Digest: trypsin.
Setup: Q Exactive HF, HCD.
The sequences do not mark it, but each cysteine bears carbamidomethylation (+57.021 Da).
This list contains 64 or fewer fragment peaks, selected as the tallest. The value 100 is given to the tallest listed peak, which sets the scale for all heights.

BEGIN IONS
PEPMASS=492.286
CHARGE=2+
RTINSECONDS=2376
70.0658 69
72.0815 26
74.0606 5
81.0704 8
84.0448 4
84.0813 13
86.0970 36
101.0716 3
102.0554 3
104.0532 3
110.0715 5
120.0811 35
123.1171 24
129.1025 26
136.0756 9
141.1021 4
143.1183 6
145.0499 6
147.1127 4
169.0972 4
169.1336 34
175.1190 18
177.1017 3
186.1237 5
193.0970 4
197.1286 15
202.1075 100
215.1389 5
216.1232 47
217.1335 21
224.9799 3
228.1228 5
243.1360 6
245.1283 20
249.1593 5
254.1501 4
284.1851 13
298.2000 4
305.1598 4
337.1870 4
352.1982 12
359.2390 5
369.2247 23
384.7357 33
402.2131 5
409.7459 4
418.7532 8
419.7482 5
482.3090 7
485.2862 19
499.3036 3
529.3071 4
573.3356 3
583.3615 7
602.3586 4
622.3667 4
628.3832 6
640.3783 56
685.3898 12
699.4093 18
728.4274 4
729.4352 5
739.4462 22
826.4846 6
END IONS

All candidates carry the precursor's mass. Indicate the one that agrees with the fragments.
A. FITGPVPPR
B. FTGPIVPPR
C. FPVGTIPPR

FPVGTIPPR, labeled C.

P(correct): 0.99
Peak identities:
70.0658  immonium P
640.3783  y6
86.0970  immonium L/I
120.0811  immonium F
169.1336  int PV-CO
72.0815  immonium V
369.2247  y3
739.4462  y7
217.1335  a2
245.1283  b2
175.1190  y1
197.1286  int PV
352.1982  y3-NH3
418.7532  y8 2+
583.3615  y5
482.3090  y4
215.1389  int TI
74.0606  immonium T
622.3667  y6-H2O
254.1501  int PVG
409.7459  y8-H2O 2+